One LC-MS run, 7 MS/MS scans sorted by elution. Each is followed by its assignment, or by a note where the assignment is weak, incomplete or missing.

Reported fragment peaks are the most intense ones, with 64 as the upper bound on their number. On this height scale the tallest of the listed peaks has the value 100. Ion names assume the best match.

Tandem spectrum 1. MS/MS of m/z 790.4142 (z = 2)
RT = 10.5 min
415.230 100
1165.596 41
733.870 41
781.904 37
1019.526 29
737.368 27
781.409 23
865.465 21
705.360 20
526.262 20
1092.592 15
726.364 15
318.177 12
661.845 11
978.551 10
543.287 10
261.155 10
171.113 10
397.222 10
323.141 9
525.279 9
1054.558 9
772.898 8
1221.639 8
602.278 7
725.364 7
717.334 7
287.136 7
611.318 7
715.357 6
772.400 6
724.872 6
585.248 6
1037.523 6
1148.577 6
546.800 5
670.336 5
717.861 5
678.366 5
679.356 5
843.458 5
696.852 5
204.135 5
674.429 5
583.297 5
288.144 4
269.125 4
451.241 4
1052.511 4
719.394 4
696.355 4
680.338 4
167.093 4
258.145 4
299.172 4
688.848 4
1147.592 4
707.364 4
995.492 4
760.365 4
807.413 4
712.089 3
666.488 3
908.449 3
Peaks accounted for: [(171.113, "b(2)"), (204.135, "y(2)"), (258.145, "b(3)"), (261.155, "y(3)"), (269.125, "internal PGGG"), (318.177, "y(4)"), (415.230, "y(5)"), (451.241, "internal KH(cam)Q"), (526.262, "y(6)-NH3"), (543.287, "y(6)"), (546.800, "y(10)²⁺"), (583.297, "b(10)²⁺"), (585.248, "b(6)-NH3"), (602.278, "b(6)"), (611.318, "y(11)²⁺"), (661.845, "y(12)²⁺"), (680.338, "b(13)-NH3²⁺"), (688.848, "b(13)²⁺"), (696.355, "y(13)-H2O²⁺"), (696.852, "y(13)-NH3²⁺"), (705.360, "y(13)²⁺"), (715.357, "b(7)"), (724.872, "y(14)-H2O²⁺"), (725.364, "y(14)-NH3²⁺"), (733.870, "y(14)²⁺"), (737.368, "y(7)"), (781.409, "precursor-H2O²⁺"), (781.904, "precursor-NH3²⁺"), (843.458, "b(8)"), (865.465, "y(8)"), (978.551, "y(9)"), (1019.526, "b(9)-H2O"), (1092.592, "y(10)"), (1147.592, "b(10)-H2O"), (1148.577, "b(10)-NH3"), (1165.596, "b(10)"), (1221.639, "y(11)")]
Proposed peptides: {"IGSTENLKH(cam)QPGGGK": "favoured"}
Neutral mass: 1578.814 Da

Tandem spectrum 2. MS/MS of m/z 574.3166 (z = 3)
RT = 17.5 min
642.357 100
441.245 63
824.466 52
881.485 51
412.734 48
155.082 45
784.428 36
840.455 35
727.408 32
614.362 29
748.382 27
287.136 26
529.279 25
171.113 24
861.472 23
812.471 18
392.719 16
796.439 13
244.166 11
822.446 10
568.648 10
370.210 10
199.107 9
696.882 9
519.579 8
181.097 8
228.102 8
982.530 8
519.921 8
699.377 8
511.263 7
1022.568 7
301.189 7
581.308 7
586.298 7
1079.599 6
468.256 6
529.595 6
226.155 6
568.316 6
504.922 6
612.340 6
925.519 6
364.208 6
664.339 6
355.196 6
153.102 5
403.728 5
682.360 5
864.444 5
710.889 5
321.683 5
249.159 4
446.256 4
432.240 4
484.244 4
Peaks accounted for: [(171.113, "internal TP-CO"), (181.097, "internal TP-H2O"), (199.107, "internal TP"), (226.155, "y(2)-H2O"), (244.166, "y(2)"), (321.683, "b(6)²⁺"), (370.210, "b(7)²⁺"), (392.719, "y(6)²⁺"), (432.240, "y(7)-H2O²⁺"), (441.245, "y(7)²⁺"), (511.263, "b(5)-H2O"), (529.279, "b(5)"), (568.316, "b(11)²⁺"), (568.648, "precursor-NH3³⁺"), (614.362, "a(6)"), (642.357, "b(6)"), (784.428, "y(6)"), (822.446, "b(8)-H2O"), (840.455, "b(8)"), (881.485, "y(7)"), (982.530, "y(8)"), (1079.599, "y(9)")]
Proposed peptides: {"SRTPSLPTPPTRE(cam)PK": "uncertain", "SRTPSLPTPPTREPK(cam)": "outside chance"}
Neutral mass: 1719.928 Da

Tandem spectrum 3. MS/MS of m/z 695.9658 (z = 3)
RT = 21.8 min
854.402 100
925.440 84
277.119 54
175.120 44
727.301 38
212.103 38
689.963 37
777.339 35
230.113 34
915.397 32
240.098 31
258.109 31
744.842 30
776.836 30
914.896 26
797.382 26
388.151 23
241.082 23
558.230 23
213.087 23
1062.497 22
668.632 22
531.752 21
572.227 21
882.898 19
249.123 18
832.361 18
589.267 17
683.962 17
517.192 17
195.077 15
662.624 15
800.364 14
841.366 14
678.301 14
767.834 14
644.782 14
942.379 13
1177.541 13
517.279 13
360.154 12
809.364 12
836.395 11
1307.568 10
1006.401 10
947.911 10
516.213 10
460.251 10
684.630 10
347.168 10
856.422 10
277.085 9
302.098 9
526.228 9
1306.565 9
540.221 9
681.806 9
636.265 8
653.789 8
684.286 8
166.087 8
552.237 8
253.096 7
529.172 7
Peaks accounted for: none
Proposed peptides: unassigned
Neutral mass: 2084.876 Da

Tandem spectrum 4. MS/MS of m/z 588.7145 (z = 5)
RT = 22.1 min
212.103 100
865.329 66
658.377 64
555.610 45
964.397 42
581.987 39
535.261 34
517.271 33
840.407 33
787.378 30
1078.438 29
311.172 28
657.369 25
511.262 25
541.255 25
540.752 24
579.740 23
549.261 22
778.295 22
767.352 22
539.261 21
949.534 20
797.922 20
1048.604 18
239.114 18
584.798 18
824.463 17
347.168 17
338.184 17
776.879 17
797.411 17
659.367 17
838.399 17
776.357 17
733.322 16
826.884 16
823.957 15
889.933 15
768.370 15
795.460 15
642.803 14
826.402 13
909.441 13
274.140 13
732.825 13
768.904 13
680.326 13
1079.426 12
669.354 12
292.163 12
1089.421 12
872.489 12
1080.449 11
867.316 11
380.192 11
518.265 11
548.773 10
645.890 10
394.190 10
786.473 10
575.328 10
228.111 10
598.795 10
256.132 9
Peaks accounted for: [(212.103, "internal PGG"), (311.172, "internal VPGG"), (540.752, "b(9)-NH3²⁺"), (541.255, "b(9)-NH3²⁺+i"), (549.261, "b(9)²⁺"), (581.987, "y(17)³⁺"), (598.795, "b(10)²⁺"), (658.377, "y(6)"), (786.473, "y(7)"), (823.957, "y(16)²⁺"), (824.463, "y(16)²⁺+i"), (872.489, "y(17)²⁺"), (889.933, "b(17)²⁺"), (949.534, "y(8)"), (1048.604, "y(9)")]
Proposed peptides: {"C(cam)GSKD(cam)NIKHVPGGGSVQIVYKPVDLSK": "outside chance", "C(cam)GSKDNIKH(cam)VPGGGSVQIVYKPVDLSK": "outside chance", "C(cam)GSKDNIK(cam)HVPGGGSVQIVYKPVDLSK": "outside chance", "C(cam)GSK(cam)DNIKHVPGGGSVQIVYKPVDLSK": "outside chance"}
Neutral mass: 2938.536 Da

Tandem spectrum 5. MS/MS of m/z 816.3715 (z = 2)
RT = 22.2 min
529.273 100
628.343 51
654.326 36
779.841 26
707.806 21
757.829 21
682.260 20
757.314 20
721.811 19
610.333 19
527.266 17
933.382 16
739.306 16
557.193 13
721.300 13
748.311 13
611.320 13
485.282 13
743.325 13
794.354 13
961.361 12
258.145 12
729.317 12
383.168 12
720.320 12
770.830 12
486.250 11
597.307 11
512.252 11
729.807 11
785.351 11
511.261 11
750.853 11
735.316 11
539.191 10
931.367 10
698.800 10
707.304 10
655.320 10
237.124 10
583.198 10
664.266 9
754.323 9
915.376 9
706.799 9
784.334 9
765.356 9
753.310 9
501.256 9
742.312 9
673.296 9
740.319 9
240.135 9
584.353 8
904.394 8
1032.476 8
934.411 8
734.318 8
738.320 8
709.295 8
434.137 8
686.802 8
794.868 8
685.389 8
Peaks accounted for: [(240.135, "b(3)-H2O"), (258.145, "b(3)"), (383.168, "internal PGGGN"), (512.252, "y(6)-NH3"), (529.273, "y(6)"), (611.320, "y(7)-NH3"), (628.343, "y(7)"), (734.318, "b(15)-H2O²⁺"), (743.325, "b(15)²⁺")]
Proposed peptides: {"IGSLDNITHVPGGGNK + an iron(III) ion in place of three protons (+52.911 Da) (site open)": "uncertain"}
Neutral mass: 1630.728 Da

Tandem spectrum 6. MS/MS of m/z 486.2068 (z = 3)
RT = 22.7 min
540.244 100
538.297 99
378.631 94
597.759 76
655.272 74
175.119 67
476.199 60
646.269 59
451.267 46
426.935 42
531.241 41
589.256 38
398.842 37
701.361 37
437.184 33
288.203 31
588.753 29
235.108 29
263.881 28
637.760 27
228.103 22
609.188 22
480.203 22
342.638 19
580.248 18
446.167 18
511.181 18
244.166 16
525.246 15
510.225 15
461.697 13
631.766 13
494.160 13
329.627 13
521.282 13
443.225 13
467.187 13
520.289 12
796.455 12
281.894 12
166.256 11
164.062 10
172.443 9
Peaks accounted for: [(175.119, "y(1)"), (235.108, "a(2)"), (288.203, "y(2)"), (378.631, "b(6)²⁺"), (398.842, "y(9)³⁺"), (437.184, "y(10)³⁺"), (451.267, "y(3)"), (476.199, "y(7)²⁺"), (480.203, "precursor-H2O³⁺"), (520.289, "y(4)-H2O"), (531.241, "y(8)-H2O²⁺"), (538.297, "y(4)"), (540.244, "y(8)²⁺"), (588.753, "y(9)-H2O²⁺"), (589.256, "y(9)-H2O²⁺+i"), (597.759, "y(9)²⁺"), (646.269, "y(10)-H2O²⁺"), (655.272, "y(10)²⁺"), (701.361, "y(5)")]
Proposed peptides: {"FDDKPDYSYLR with a calcium ion in place of two protons (+37.947 Da); the site is not settled": "probable"}
Neutral mass: 1455.599 Da

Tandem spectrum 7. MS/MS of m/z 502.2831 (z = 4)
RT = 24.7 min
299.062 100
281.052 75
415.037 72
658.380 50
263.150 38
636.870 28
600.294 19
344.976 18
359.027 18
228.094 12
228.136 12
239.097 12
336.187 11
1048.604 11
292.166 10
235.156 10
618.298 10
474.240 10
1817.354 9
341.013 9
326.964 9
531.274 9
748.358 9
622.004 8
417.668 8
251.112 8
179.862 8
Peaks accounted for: [(235.156, "a(2)"), (263.150, "b(2)"), (474.240, "b(5)"), (531.274, "b(6)"), (600.294, "b(7)-H2O"), (618.298, "b(7)"), (636.870, "y(11)-NH3²⁺"), (658.380, "y(6)"), (1048.604, "y(9)")]
Proposed peptides: {"(+26)-HVPGGGSVQIVYKPVDLSK": "outside chance"}
Neutral mass: 2005.103 Da

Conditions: Source species: Homo sapiens. In vitro kinase reaction (2.5 h, 30 °C); SDS-PAGE band excised, reduced, alkylated, in-gel trypsin digest; nano C18 LC (30 min gradient) on Orbitrap Exploris 480, DDA with HCD; phosphosite search with Proteome Discoverer. Recorded for this sample: treatment: GSK3 beta + SAPK4 (MAPK13) + CK1 delta kinases. Digested with trypsin. Spectra were recorded on Orbitrap Exploris 480 using HCD fragmentation.